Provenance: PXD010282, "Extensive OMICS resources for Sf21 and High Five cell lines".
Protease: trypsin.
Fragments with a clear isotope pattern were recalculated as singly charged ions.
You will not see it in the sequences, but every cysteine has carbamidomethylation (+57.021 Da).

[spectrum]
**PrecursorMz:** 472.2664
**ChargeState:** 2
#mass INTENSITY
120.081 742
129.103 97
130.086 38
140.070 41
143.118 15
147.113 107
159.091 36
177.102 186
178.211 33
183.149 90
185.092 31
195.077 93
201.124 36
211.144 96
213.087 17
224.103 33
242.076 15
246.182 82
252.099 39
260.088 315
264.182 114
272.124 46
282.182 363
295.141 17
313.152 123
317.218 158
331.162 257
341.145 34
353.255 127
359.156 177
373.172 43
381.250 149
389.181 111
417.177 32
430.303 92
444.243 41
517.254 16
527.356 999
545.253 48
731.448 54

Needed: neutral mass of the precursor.
Neutral mass: 942.518 Da; formula: (m/z − 1.00728) × 2.

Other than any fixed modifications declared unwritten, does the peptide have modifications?
Yes. Modification(s): cyclisation to pyroglutamate on the N-terminus.

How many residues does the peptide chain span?
The peptide has 9 residues.

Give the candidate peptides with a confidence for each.
[Gln->pyro-Glu]-QTGFPLAVK
Confidence: 99%
Next best: none

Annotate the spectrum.
147.113 [y1]; 246.182 [y2]; 317.218 [y3]; 430.303 [y4]; 527.356 [y5]; 264.182 [y5++]; 731.448 [y7]; 213.087 [b2]; 417.177 [b4]; 129.103 [y1-H2O]; 130.086 [y1-NH3]; 195.077 [b2-H2O]; 252.099 [b3-H2O]; 185.092 [a2]; 389.181 [a4]; 183.149 [int PL-CO]; 211.144 [int PL]; 282.182 [int PLA]; 381.250 [int PLAV]; 120.081 [immonium F]

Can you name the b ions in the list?
b2 and b4.

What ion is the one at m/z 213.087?
Identity of m/z 213.087: b2 - the first 2 residues (QT), charge 1+.

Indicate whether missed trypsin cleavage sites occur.
Count: 0.

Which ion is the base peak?
The annotation at m/z 527.356 is y5, which stands for the last 5 residues (PLAVK), charge 1+.